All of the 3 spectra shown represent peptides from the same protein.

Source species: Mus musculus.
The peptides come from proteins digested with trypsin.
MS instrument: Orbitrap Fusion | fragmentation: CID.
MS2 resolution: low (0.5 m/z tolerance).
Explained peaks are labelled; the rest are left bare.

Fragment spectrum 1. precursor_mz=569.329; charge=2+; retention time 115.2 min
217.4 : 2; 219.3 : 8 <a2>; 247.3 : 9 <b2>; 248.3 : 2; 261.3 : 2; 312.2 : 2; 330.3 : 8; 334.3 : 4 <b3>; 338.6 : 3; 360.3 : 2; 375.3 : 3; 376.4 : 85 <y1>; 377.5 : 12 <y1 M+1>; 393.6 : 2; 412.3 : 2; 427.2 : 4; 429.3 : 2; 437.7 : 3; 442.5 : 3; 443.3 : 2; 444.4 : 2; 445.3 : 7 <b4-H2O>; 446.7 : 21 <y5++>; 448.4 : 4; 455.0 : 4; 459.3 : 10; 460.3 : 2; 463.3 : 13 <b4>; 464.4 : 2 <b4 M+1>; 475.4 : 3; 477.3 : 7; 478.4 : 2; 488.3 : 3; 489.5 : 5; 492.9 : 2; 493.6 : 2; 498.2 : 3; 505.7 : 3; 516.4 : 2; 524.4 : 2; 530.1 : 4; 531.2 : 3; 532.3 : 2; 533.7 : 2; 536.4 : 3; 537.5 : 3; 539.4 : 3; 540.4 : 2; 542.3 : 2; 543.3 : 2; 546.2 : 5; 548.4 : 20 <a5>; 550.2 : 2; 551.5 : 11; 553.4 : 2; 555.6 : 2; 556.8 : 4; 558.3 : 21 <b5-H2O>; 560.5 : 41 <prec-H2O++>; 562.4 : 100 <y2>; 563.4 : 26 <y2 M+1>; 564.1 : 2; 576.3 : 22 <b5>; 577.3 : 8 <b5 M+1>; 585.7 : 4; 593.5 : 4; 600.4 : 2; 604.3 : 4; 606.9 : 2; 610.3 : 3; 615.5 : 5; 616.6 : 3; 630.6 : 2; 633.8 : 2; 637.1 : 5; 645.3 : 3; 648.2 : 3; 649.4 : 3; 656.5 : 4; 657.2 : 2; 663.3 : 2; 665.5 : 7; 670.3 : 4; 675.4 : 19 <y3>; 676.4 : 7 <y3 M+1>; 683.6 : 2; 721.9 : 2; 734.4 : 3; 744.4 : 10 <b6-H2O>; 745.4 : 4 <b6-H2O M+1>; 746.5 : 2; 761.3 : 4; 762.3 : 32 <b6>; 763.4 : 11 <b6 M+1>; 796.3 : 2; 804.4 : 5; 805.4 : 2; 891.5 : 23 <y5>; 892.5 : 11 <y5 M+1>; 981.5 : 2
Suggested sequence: FVSELWK[TMT6plex]
Estimated confidence: 95%

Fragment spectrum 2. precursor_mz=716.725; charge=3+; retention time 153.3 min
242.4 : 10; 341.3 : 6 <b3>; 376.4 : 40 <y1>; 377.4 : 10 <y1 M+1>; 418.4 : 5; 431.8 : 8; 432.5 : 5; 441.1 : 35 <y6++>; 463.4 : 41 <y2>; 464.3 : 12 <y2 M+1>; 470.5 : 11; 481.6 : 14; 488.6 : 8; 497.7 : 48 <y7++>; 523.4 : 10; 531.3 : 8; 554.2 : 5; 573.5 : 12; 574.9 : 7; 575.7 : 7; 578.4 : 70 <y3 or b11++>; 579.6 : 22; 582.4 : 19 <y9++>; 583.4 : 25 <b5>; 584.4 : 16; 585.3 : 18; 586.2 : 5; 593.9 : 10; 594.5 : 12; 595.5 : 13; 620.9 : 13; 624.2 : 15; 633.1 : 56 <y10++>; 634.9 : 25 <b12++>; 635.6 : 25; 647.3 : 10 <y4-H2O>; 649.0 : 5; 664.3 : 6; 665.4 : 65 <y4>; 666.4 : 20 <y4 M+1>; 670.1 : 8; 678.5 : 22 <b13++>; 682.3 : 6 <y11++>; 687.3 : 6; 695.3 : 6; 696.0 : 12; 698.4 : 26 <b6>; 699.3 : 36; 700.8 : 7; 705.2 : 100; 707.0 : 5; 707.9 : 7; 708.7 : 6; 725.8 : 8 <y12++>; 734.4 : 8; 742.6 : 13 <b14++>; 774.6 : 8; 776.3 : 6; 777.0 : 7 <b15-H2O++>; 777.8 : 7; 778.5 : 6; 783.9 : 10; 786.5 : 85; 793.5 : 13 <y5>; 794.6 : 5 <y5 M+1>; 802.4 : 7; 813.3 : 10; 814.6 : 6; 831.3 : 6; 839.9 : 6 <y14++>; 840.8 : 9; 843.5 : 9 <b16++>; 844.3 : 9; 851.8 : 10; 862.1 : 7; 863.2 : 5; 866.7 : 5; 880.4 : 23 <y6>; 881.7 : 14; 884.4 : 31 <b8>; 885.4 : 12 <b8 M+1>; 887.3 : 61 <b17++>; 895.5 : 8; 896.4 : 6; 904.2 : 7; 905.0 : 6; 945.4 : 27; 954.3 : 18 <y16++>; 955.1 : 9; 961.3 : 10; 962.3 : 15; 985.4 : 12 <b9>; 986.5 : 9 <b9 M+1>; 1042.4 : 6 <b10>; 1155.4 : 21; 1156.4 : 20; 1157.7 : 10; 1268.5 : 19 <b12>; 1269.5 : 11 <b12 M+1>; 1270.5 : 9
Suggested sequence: LQVELDSVTGLLSQSDSK[TMT6plex]
Estimated confidence: 99%

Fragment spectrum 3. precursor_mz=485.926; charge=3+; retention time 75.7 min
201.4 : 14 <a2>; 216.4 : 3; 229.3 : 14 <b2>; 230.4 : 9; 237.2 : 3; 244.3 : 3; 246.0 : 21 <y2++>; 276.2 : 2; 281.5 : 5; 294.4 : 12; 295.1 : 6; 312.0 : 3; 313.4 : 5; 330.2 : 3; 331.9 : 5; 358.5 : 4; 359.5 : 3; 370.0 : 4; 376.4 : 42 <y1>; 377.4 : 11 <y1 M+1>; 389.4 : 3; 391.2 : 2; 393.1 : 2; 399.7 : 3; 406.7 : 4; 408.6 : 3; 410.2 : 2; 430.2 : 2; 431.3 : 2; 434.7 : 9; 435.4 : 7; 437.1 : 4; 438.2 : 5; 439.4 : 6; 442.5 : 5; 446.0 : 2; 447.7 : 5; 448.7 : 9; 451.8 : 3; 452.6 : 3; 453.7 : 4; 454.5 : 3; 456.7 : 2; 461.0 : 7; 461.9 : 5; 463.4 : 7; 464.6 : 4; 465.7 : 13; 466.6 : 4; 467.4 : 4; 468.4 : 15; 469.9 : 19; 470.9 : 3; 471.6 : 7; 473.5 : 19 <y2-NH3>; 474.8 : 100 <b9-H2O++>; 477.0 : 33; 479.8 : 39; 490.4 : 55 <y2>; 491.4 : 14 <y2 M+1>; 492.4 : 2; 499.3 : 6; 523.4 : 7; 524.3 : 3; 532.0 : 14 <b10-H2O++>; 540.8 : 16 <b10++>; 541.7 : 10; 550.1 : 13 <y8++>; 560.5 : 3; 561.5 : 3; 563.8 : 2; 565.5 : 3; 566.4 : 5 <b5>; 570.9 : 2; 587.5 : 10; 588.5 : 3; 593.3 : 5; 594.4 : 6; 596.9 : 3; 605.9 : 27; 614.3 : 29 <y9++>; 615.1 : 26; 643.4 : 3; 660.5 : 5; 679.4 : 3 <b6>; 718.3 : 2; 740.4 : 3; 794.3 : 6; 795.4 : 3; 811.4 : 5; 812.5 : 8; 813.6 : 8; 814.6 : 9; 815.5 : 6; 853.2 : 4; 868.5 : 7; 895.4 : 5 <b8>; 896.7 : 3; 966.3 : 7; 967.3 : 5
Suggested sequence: DLEAHIDTANK[TMT6plex]
Estimated confidence: 98%

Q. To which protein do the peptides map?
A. Myosin-9 (Myh9, Q8VDD5).